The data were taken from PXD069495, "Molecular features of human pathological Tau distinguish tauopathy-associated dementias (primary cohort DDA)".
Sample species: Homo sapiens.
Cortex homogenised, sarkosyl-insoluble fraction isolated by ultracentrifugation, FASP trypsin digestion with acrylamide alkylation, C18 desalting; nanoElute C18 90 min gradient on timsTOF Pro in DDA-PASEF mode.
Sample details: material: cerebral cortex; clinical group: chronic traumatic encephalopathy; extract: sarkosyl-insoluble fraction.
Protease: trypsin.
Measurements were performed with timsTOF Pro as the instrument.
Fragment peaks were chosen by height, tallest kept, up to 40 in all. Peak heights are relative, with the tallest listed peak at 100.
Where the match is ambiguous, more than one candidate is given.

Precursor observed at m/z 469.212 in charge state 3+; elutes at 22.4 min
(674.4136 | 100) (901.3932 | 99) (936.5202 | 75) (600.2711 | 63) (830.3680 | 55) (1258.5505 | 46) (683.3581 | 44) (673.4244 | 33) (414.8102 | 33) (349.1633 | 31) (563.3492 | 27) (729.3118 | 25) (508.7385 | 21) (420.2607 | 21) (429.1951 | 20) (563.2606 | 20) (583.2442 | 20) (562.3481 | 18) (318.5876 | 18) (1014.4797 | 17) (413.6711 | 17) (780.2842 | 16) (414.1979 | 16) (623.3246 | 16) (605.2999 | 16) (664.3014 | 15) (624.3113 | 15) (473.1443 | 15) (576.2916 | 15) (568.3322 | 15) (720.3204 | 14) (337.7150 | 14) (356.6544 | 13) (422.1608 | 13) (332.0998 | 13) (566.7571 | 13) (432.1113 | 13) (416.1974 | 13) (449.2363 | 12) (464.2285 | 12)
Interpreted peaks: [(349.1633, "y(2)"), (600.2711, "y(4)"), (729.3118, "y(5)"), (830.3680, "y(6)"), (901.3932, "y(7)"), (1014.4797, "y(8)"), (1258.5505, "y(10)"), (583.2442, "y(4)-NH3"), (563.2606, "y(9)-H2O(2+)")]
Best candidate: FDELATENHC(pam)R (99%)
Modified residues: propionamide on C10 | Theoretical neutral mass: 1404.6092 Da | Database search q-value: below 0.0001 | Taxon: Homo sapiens | Observed mass: 1404.614 Da | Order not shown by the fragments: D2-E3, N8-H9, C10-R11